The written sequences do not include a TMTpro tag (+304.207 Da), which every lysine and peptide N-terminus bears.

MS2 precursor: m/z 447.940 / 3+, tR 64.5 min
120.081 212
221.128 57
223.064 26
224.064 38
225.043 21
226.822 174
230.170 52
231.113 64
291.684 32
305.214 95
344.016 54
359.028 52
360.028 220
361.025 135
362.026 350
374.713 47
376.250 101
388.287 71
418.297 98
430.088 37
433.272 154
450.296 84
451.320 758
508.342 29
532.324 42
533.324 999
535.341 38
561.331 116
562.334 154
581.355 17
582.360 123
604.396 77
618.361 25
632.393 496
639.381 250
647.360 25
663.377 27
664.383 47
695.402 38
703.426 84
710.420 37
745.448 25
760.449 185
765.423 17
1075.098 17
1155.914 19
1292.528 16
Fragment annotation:
b2 533.324
y1 451.320
b3 632.393
y3 639.381
b5 760.449
y2 582.360
b1 418.297
tag ion 305.214
b4 703.426
a3 604.396
y4 710.420
y2^2 291.684
Proposed sequence: LDVAGMK 99%
PTMs: only the fixed ones; Explained intensity: 55%; Bond coverage: 6 of 6; Protein match: UDP-glucose 4-epimerase (capE, Q6MME2)

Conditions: This one is from Bdellovibrio bacteriovorus HD100. The sample: strain: HD100 and K-12 MG1655; material: cell pellet; genotype: wild type; medium: Ca/HEPES buffer. Proteolytic enzyme: trypsin. Source instrument: Orbitrap Fusion Lumos.